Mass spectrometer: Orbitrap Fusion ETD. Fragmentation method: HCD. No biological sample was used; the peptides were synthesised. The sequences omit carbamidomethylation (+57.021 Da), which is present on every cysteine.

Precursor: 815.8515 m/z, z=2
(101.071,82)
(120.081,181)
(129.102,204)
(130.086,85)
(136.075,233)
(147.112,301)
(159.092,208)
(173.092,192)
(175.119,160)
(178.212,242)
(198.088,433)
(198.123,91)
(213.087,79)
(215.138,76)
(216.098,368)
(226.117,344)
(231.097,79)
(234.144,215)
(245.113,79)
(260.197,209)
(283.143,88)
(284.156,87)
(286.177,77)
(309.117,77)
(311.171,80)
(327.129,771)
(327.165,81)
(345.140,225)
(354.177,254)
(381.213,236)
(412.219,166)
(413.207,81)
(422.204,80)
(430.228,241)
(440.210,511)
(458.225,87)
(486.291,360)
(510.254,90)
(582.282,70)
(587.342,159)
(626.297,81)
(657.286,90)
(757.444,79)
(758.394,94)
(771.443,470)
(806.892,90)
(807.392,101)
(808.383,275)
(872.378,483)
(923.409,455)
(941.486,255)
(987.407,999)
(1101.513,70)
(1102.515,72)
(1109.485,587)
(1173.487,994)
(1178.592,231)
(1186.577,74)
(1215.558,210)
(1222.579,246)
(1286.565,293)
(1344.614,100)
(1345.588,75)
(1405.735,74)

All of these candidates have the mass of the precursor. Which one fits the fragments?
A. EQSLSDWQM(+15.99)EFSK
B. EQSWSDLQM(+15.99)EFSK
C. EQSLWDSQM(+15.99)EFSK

Candidate C. Number of matched b and y ions: 9 for A, 7 for B and 11 for C.

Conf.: 0.90
Fragment ions: 987.407 -> y8, 1173.487 -> y9, 327.129 -> b3-H2O, 1109.485 -> y9-CH4SO, 440.210 -> b4-H2O, 872.378 -> y7, 923.409 -> y8-CH4SO, 198.088 -> internal QS-H2O, 216.098 -> internal QS, 147.112 -> y1, 1286.565 -> y10, 808.383 -> y7-CH4SO, 1222.579 -> y10-CH4SO, 430.228 -> a4, 381.213 -> y3, 345.140 -> b3, 234.144 -> y2, 159.092 -> imm W, 129.102 -> y1-H2O, 120.081 -> imm F, 510.254 -> y4, 657.286 -> y5, 458.225 -> b4, 130.086 -> y1-NH3, 101.071 -> imm Q, 626.297 -> b5-H2O